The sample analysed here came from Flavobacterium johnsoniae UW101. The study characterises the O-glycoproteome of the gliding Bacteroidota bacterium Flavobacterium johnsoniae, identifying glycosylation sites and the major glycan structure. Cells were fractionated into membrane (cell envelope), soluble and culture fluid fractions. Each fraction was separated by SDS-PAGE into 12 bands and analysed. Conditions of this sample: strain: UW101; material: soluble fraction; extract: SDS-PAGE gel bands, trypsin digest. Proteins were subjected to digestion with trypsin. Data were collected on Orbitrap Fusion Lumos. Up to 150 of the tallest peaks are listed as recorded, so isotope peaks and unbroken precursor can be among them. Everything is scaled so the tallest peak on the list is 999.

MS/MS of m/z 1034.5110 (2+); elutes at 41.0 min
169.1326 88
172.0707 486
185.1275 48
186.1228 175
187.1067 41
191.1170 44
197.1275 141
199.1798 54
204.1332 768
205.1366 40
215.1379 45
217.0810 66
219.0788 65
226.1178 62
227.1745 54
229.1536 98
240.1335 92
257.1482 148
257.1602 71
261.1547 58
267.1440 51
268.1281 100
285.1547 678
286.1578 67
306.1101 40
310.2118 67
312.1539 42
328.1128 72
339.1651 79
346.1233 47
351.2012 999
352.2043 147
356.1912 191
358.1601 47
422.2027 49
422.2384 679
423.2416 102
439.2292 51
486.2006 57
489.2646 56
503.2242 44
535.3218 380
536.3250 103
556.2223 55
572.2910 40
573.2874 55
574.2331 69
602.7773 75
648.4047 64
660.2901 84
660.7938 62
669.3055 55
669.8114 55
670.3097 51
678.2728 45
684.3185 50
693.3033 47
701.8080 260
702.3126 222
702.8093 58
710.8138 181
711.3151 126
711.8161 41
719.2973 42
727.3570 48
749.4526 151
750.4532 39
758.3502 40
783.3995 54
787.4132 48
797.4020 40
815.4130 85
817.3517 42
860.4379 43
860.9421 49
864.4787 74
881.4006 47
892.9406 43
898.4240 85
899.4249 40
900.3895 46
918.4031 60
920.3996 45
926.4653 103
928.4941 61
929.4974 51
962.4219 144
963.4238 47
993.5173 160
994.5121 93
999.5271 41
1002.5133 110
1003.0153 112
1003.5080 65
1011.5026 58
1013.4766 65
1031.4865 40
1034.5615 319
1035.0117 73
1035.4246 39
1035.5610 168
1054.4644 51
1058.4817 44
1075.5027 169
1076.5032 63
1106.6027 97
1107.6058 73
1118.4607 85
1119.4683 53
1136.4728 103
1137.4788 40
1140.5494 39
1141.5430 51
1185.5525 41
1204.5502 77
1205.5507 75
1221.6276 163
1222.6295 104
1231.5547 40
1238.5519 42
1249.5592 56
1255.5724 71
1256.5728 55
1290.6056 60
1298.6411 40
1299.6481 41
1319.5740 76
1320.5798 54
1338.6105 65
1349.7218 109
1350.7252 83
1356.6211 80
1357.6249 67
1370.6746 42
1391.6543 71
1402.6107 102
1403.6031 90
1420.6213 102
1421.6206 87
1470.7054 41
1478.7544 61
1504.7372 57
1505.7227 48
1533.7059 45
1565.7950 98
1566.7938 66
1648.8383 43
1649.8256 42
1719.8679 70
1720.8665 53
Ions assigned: 172.0707 b2 | 185.1275 internal IA | 186.1228 y2-H2O | 187.1067 y2-NH3 | 197.1275 internal TI-H2O | 199.1798 internal IL-CO | 204.1332 y2 | 205.1366 y2 iso1 | 215.1379 internal TI | 217.0810 internal SE | 219.0788 internal AM[Oxidation] | 227.1745 internal IL | 257.1602 a3 | 267.1440 b3-H2O | 268.1281 b3-NH3 | 285.1547 b3 | 286.1578 b3 iso1 | 306.1101 internal AM[Oxidation]S | 328.1128 internal EDT-H2O | 339.1651 b4-NH3 | 346.1233 internal EDT | 351.2012 y3 | 352.2043 y3 iso1 | 356.1912 b4 | 358.1601 internal DIE | 422.2384 y4 | 423.2416 y4 iso1 | 439.2292 b5-CH4SO | 486.2006 b5-NH3 | 503.2242 b5 | 535.3218 y5 | 536.3250 y5 iso1 | 602.7773 b11^2 | 648.4047 y6 | 660.2901 b12^2 | 660.7938 b12^2 iso1 | 701.8080 b13-H2O^2 | 702.3126 b13-H2O^2 iso1 | 702.8093 b13-H2O^2 iso2 | 710.8138 b13^2 | 711.3151 b13^2 iso1 | 711.8161 b13^2 iso2 | 719.2973 b7 | 749.4526 y7 | 750.4532 y7 iso1 | 758.3502 b14-H2O^2 | 783.3995 y14^2 | 864.4787 y8 | 898.4240 b9-CH4SO | 899.4249 b9-CH4SO iso1 | 962.4219 b9 | 963.4238 b9 iso1 | 993.5173 y9 | 994.5121 y9 iso1 | 1002.5133 precursor-CH4SO^2 | 1003.0153 precursor-CH4SO^2 iso1 | 1003.5080 precursor-CH4SO^2 iso2 | 1011.5026 b10-CH4SO | 1058.4817 b10-NH3 | 1075.5027 b10 | 1076.5032 b10 iso1 | 1106.6027 y10 | 1107.6058 y10 iso1 | 1140.5494 b11-CH4SO | 1141.5430 b11-CH4SO iso1 | 1204.5502 b11 | 1205.5507 b11 iso1 | 1221.6276 y11 | 1222.6295 y11 iso1 | 1255.5724 b12-CH4SO | 1256.5728 b12-CH4SO iso1 | 1319.5740 b12 | 1320.5798 b12 iso1 | 1349.7218 y12 | 1350.7252 y12 iso1 | 1356.6211 b13-CH4SO | 1357.6249 b13-CH4SO iso1 | 1402.6107 b13-H2O | 1403.6031 b13-H2O iso1 | 1420.6213 b13 | 1421.6206 b13 iso1 | 1478.7544 y13 | 1533.7059 b14 | 1565.7950 y14 | 1566.7938 y14 iso1 | 1648.8383 y15-CH4SO | 1719.8679 y16-CH4SO | 1720.8665 y16-CH4SO iso1
Suggested sequence: NGIAM[Oxidation]SEKDIEDTILAFGK
Assignment confidence: 0.99
Other candidates: -
PTMs: oxidation on M5 | Bond coverage: 16 of 18 | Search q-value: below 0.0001 | Protein match: Predicted NADH:flavin oxidoreductase/NADH oxidase (Fjoh_3385, A5FEG6) | Protein positions: 135-153 | Organism: Flavobacterium johnsoniae | Observed mass: 2067.007 Da